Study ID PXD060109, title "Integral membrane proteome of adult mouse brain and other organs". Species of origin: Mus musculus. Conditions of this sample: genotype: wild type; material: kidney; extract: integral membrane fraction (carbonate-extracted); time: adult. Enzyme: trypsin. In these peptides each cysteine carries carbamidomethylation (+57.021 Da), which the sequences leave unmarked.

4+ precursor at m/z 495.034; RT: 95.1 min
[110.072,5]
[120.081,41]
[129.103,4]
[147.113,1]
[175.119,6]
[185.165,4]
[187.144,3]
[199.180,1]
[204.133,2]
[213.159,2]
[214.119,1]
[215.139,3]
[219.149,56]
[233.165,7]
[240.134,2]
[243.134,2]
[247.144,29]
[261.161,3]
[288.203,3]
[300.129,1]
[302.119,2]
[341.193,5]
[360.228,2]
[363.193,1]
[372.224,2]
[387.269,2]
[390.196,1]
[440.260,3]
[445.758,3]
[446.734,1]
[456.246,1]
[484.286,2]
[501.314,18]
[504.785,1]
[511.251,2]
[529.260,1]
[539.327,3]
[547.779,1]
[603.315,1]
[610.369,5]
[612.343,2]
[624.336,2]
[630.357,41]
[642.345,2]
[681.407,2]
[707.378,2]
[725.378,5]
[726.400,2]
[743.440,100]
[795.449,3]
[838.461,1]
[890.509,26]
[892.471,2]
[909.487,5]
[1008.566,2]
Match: EKVGDITILVNNAAVVHGK (90%)
Modifications: none; Formula: C87H149N25O27; Explained intensity: 14%; Bond coverage: 12 of 18; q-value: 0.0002; Protein match: Short-chain dehydrogenase/reductase 3 (Dhrs3, O88876); Position in protein: 112-130; Species: Mus musculus; Measured neutral mass: 1976.107 Da
What each peak is: imm H = 110.072, y1-H2O = 129.103, y1 = 147.113, y2 = 204.133, b2-H2O = 240.134, y3 = 341.193, b7-H2O++ = 363.193, y4 = 440.260, y9-NH3++ = 446.734, y10++ = 504.785, b5-H2O = 511.251, b5 = 529.260, y5 = 539.327, y6 = 610.369, b6-H2O = 624.336, b6 = 642.345, y7 = 681.407, b7-H2O = 725.378, y8 = 795.449, b8-H2O = 838.461, y9-NH3 = 892.471, y9 = 909.487, y10 = 1008.566
Likely interfering peptide: VFLENVIR, 2+, precursor 495.29. Ions: y1 = 175.119, b2 = 247.144, y2 = 288.203, b3 = 360.228, y3 = 387.269, y4 = 501.314, b5 = 603.315, y5 = 630.357, y6 = 743.440, y7 = 890.509